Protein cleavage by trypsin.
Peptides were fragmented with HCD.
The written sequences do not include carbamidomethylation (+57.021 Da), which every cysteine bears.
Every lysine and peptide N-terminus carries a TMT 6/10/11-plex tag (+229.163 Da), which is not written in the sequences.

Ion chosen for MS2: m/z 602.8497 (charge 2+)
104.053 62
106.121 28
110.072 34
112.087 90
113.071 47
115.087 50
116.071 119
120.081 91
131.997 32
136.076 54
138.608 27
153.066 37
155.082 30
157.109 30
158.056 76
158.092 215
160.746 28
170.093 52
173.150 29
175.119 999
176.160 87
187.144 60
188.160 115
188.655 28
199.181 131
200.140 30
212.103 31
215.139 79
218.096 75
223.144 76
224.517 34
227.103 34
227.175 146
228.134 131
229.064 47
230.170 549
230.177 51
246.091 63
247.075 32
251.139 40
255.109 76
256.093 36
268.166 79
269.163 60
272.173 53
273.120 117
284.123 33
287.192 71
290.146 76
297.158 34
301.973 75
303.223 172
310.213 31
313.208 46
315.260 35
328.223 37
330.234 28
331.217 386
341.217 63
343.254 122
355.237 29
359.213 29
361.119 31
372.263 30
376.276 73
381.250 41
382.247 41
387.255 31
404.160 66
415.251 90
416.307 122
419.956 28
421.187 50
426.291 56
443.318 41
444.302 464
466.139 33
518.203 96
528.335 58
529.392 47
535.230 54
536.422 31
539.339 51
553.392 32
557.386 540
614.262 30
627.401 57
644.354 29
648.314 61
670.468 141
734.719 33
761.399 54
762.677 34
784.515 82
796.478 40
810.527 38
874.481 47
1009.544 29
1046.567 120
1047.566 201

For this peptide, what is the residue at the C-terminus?
Arginine, i.e. R.

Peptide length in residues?
The peptide has 8 residues.

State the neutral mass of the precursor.
Result 1203.685 Da; calc: (m/z − 1.00728) × 2.

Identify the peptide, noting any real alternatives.
TILINMDR
Assignment confidence: near certain

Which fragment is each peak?
175.119,y(1)
290.146,y(2)
421.187,y(3)
535.230,y(4)
648.314,y(5)
761.399,y(6)
874.481,y(7)
331.217,b(1)
444.302,b(2)
557.386,b(3)
670.468,b(4)
784.515,b(5)
157.109,y(1)-H2O
158.092,y(1)-NH3
273.120,y(2)-NH3
404.160,y(3)-NH3
518.203,y(4)-NH3
426.291,b(2)-H2O
303.223,a(1)
416.307,a(2)
529.392,a(3)
199.181,internal IL-CO
200.140,internal IN-CO
218.096,internal NM-CO
227.175,internal IL
228.134,internal IN
246.091,internal NM
247.075,internal MD
341.217,internal LIN
361.119,internal NMD
104.053,M immonium
112.087,R-NH3 immonium
230.170,cleaved tag

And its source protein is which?
CG9135 protein (Dmel\CG9135, Q9VMI5), residues 128 to 135.

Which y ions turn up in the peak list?
y1, y2, y3, y4, y5, y6 and y7.

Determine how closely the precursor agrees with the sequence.
Using the theoretical m/z of 602.8497, one obtains an error of 0.0 ppm.